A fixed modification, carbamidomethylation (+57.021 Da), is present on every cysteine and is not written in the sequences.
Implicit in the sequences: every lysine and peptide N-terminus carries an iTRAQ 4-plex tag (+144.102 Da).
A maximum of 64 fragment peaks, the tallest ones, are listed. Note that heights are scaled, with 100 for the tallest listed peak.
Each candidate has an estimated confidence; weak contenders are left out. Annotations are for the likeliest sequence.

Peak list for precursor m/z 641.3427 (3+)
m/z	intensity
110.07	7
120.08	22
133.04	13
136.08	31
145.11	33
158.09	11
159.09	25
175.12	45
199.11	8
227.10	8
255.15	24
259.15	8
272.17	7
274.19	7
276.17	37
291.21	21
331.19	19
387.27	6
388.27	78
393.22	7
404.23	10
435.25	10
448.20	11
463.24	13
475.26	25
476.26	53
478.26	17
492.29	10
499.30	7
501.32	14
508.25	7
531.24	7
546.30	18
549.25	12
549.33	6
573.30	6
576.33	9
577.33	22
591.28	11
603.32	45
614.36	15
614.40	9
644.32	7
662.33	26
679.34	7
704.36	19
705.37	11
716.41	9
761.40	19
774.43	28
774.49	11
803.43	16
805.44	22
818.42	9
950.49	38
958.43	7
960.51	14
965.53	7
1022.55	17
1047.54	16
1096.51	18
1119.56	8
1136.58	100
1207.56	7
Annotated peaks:
* 291.21 = y1
* 388.27 = y2
* 614.36 = y4
* 448.20 = b3
* 549.25 = b4
* 662.33 = b5
* 761.40 = b6
* 818.42 = b7
* 1096.51 = b9
* 274.19 = y1-NH3
* 499.30 = y3-H2O
* 531.24 = b4-H2O
* 644.32 = b5-H2O
* 136.08 = Y immonium
* 145.11 = intact tag
Likeliest peptide: GMN[+0.9840]TLVGYDLVPEPK - probable
Elemental formula: C81[13C]6H140N18[15N]2O26S; Precursor error: -2.5 ppm; Intensity explained: 26%; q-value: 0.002; Protein match: Cytochrome c oxidase subunit 5A, mitochondrial (Cox5a, P12787); Taxon: Mus musculus; Precursor neutral mass: 1921.006 Da; Residues whose order the peaks leave open: G1-N3, Y8-D9, L10-V11, P12-E13

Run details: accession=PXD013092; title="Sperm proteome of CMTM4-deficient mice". This one is from Mus musculus. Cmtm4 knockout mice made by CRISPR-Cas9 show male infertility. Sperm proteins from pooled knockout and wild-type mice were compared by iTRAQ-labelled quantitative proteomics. Cleaved with trypsin. Instrument | Q Exactive.